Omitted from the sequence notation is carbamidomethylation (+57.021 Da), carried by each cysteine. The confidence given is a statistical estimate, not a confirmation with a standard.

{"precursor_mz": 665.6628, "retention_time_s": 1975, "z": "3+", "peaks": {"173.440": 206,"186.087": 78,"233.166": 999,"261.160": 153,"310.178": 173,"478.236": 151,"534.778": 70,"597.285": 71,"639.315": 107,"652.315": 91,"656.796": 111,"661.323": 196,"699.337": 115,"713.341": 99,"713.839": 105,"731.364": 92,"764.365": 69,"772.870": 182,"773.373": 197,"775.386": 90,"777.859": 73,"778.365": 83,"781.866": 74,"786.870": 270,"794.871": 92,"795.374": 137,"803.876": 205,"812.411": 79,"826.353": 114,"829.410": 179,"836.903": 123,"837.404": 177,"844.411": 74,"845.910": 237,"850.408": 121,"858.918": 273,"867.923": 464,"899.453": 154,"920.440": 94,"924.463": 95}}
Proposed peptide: no peptide assigned
Precursor neutral mass: 1993.967 Da

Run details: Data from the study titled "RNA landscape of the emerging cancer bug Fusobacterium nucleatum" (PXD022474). The sample originates from Fusobacterium nucleatum subsp. nucleatum ATCC 23726. Conditions of this sample: strain: ATCC 23726. For digestion, trypsin was used. Run on Orbitrap Fusion, fragmented with HCD.